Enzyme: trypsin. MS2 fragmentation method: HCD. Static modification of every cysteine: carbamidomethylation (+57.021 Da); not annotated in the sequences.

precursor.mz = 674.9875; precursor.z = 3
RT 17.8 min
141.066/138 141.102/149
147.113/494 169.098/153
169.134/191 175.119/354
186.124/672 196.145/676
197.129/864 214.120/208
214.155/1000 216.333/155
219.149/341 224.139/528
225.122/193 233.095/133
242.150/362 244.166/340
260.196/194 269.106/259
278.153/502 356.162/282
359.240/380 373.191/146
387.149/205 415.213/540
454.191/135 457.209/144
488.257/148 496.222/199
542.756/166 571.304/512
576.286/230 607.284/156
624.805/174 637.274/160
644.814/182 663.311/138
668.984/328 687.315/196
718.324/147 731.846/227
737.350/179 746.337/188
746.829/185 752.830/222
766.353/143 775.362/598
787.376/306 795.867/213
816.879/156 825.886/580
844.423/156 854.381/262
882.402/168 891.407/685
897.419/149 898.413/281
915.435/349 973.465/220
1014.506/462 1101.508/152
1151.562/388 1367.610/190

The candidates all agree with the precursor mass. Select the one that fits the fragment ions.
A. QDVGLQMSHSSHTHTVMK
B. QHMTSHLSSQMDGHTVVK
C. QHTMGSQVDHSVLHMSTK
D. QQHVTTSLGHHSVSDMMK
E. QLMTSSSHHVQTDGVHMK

Choice E, QLMTSSSHHVQTDGVHMK.

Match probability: 0.99
Fragment matches:
m/z 147.113: y1+
m/z 278.153: y2+
m/z 415.213: y3+
m/z 571.304: y5+
m/z 787.376: y7+
m/z 915.435: y8+
m/z 1014.506: y9+
m/z 1151.562: y10+
m/z 576.286: y10++
m/z 644.814: y11++
m/z 731.846: y13++
m/z 775.362: y14++
m/z 825.886: y15++
m/z 891.407: y16++
m/z 242.150: b2+
m/z 373.191: b3+
m/z 897.419: y8-H2O+
m/z 898.413: y8-NH3+
m/z 766.353: y14-H2O++
m/z 816.879: y15-H2O++
m/z 882.402: y16-H2O++
m/z 224.139: b2-H2O+
m/z 225.122: b2-NH3+
m/z 356.162: b3-NH3+
m/z 457.209: b4-NH3+
m/z 854.381: b8-H2O+
m/z 496.222: b9-H2O++
m/z 718.324: b13-NH3++
m/z 746.337: b14-H2O++
m/z 746.829: b14-NH3++
m/z 795.867: b15-H2O++
m/z 214.155: a2+
m/z 668.984: precursor-H2O+++
m/z 233.095: internal MT
m/z 269.106: internal HM